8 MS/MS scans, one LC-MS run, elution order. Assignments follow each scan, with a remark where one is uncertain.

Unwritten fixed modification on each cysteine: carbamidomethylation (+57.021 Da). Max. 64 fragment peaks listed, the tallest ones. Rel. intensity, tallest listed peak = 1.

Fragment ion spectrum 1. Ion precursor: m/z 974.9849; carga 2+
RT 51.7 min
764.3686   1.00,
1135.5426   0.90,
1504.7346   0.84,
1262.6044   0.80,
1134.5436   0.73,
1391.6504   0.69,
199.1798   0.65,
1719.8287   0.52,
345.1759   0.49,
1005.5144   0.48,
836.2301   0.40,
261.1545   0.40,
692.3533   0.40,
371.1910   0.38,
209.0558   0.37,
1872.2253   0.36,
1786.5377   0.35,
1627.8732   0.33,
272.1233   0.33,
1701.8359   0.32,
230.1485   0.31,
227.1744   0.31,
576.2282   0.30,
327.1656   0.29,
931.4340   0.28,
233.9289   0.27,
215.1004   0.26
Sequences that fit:
* TKDVLEQEQISCTLAGR selected as M+1 | fairly confident, 90%
Share of listed intensity explained: 56% | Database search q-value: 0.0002
Identified fragments:
internal-DV 215.10
b2 230.15
b3-H2O 327.17
b3 345.18
internal-LEQ 371.19
y7 764.37
y9 1005.51
y10 1134.54
y10 M+1 1135.54
y11 1262.60
y12 1391.65
y13 1504.73

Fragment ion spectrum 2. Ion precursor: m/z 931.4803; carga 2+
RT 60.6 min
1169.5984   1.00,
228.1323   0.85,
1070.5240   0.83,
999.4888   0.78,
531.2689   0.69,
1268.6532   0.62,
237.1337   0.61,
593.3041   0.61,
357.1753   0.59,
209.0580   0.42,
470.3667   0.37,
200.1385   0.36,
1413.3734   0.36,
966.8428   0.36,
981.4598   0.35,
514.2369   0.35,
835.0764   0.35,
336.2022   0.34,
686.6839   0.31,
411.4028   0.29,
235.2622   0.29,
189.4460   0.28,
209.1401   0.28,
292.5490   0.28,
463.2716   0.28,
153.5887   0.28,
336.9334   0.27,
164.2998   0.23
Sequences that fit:
* NLEVHVVAPEEIPMQR selected as M+1 | fairly confident, 90%
Share of listed intensity explained: 63% | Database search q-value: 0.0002
Identified fragments:
a2 200.14
internal-VH-CO 209.14
b2 228.13
internal-VH 237.13
internal-VHV 336.20
b3 357.18
y4-NH3 514.24
y4 531.27
b5 593.30
y8 999.49
y9 1070.52
y10 1169.60
y11 1268.65

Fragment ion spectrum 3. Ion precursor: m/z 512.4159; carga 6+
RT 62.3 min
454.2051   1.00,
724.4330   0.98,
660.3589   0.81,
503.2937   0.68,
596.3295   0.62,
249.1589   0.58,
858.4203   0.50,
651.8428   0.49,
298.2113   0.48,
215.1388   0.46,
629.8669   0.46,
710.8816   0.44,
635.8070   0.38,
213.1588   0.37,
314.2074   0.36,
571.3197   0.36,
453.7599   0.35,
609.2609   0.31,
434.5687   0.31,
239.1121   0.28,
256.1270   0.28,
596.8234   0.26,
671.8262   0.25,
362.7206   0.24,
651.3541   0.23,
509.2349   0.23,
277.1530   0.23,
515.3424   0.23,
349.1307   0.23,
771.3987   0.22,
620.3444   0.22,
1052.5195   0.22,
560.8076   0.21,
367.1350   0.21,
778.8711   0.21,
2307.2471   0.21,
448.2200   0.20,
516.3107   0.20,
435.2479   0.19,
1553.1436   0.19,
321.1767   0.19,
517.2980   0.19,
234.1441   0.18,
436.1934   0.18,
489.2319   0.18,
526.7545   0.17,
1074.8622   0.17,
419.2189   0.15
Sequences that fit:
* THTNPLSFMPSAAGVGSAAAFGHSAEHMKR selected as M+2 | fairly confident, 90%
Share of listed intensity explained: 25% | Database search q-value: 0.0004
Identified fragments:
b2 239.11
internal-PSA 256.13
b4-H2O 436.19
b4 454.21
y8-H2O²⁺ 489.23
y9²⁺ 526.75
y4 571.32
y11²⁺ 635.81
y6 771.40
y15²⁺ 778.87
y7 858.42
y9 1052.52

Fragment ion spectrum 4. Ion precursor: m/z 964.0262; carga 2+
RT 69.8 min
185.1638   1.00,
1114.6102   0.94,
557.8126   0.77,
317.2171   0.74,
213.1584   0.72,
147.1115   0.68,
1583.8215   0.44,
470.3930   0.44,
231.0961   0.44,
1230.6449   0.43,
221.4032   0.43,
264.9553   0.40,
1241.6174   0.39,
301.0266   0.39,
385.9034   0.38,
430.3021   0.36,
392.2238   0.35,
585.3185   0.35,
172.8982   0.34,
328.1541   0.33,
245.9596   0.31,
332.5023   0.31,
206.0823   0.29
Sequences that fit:
* VLTEAAIN(+0.98)GREDNLLGLK | leaning, 65%
Identified fragments:
y1 147.11
a2 185.16
b2 213.16
internal-TE 231.10
y3 317.22
y4 430.30
y10²⁺ 557.81
b6 585.32
y10 1114.61

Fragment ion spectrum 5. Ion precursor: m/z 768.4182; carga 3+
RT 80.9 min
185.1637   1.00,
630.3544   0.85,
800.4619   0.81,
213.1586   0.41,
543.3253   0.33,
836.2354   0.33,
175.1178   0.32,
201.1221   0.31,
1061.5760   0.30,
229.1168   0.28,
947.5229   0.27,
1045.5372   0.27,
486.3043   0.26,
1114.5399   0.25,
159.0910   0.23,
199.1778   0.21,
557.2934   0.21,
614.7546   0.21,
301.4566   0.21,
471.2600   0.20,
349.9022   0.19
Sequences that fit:
* TKGVAVISAEDAVNFGLSGPTLR selected as M+1 | fairly confident, 90%
Share of listed intensity explained: 65% | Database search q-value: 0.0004
Identified fragments:
y1 175.12
internal-VI-CO 185.16
internal-IS 201.12
internal-VI 213.16
y4 486.30
y5 543.33
y6 630.35
y8 800.46
y9 947.52
y10 1061.58

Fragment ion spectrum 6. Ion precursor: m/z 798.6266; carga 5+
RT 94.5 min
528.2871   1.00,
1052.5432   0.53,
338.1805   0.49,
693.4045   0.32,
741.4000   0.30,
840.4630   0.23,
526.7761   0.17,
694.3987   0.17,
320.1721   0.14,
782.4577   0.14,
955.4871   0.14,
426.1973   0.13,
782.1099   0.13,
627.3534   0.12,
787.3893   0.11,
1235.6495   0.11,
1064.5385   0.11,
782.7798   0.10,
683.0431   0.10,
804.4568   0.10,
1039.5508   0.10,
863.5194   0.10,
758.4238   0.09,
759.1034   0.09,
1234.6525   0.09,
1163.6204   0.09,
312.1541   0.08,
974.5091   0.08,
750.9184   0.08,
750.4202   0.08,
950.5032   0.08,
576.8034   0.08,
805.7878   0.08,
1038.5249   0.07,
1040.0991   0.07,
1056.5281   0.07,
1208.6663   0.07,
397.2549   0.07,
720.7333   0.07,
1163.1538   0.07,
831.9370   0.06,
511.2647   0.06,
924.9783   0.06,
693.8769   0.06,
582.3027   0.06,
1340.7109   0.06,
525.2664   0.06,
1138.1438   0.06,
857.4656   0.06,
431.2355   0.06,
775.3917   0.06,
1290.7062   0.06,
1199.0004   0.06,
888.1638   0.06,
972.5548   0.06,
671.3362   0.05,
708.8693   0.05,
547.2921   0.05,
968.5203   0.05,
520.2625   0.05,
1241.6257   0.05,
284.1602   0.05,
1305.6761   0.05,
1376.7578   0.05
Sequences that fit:
* SLHPLAGKPAPVSMLVDVPHLLAAYTEQPDVNVPQQR selected as M+1 | confident, 98%
Share of listed intensity explained: 59% | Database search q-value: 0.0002
Identified fragments:
internal-PVS 284.16
internal-DVP 312.15
b3-H2O 320.17
b3 338.18
internal-PDVN 426.20
y3 431.24
y4-NH3 511.26
internal-PDVNV 525.27
y9²⁺ 526.78
y4 528.29
y5 627.35
b20³⁺ 683.04
b14²⁺ 693.88
b21³⁺ 720.73
y6 741.40
b15²⁺ 750.42
b15²⁺ M+1 750.92
b22³⁺ 758.42
b23³⁺ 782.11
y13²⁺ 787.39
b24³⁺ 805.79
y7 840.46
b17²⁺ 857.47
y8 955.49
b10 972.55
y9 1052.54

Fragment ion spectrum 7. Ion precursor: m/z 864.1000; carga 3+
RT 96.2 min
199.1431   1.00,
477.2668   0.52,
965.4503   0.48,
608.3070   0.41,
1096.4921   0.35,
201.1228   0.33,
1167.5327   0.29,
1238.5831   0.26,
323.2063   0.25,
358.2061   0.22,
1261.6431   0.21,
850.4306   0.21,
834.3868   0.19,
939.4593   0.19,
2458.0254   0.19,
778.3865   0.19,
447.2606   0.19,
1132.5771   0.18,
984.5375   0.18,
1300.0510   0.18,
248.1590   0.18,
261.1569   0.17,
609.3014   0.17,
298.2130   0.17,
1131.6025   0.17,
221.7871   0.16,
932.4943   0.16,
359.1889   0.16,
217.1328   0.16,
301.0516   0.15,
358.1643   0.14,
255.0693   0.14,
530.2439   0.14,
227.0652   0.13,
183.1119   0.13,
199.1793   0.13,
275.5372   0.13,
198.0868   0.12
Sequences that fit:
* VVVTTFQSVSGTGAAAM(+15.99)DELMTQTK selected as M+2 | fairly confident, 90%
Share of listed intensity explained: 38% | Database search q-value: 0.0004
Identified fragments:
b2 199.14
y2 248.16
b3 298.21
y3-H2O 358.21
y3-NH3 359.19
y4 477.27
y5 608.31
y7 850.43
y8 965.45

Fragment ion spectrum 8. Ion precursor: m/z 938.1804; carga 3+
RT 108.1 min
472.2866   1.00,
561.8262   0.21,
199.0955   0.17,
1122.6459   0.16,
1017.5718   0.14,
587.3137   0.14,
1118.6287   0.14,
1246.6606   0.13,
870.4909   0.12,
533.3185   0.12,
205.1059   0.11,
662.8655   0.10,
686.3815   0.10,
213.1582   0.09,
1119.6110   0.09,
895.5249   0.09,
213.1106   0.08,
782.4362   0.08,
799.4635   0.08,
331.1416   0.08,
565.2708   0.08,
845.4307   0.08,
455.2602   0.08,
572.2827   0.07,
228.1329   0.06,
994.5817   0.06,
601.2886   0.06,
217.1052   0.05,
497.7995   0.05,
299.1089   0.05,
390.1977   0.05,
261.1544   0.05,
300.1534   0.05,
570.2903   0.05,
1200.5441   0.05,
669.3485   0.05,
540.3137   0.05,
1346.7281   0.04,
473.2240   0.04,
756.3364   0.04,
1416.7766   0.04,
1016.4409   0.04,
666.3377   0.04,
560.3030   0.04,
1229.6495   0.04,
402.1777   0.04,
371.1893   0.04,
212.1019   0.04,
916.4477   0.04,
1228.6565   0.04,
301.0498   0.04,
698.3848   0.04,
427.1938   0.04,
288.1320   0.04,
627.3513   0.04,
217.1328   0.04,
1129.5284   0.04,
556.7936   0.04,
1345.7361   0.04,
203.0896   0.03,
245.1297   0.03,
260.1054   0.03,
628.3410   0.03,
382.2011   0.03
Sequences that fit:
* IVAQQELIVAGMAAAVQTFALVDPSLR selected as M+1 | confident, 99%
Share of listed intensity explained: 56% | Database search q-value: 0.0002
Identified fragments:
b2 213.16
y4-NH3²⁺ 228.13
internal-AGM 260.11
internal-AGMA 331.14
internal-QEL 371.19
y4-NH3 455.26
y4 472.29
b5 540.31
y5-NH3 570.29
y5 587.31
b6 669.35
y6 686.38
b7 782.44
y7 799.46
y8 870.49
b8 895.52
b9 994.58
y9 1017.57
y10 1118.63
b11 1122.65
y11-H2O 1228.66
y11-NH3 1229.65
y11 1246.66
y12 1345.74
y12 M+1 1346.73
y13 1416.78

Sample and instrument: The sample material stems from Nitrospira moscoviensis. Conditions of this sample: run type: fraction series; strain: M-1; genome: NZ_CP011801.1; material: cells; medium: NOB mineral salts medium with nitrite; setting: membrane bioreactor, steady state; extract: soluble protein fraction, high pH reversed-phase fractionated; fraction: high pH fraction 8. Digestion protease: trypsin. Spectra from Q Exactive.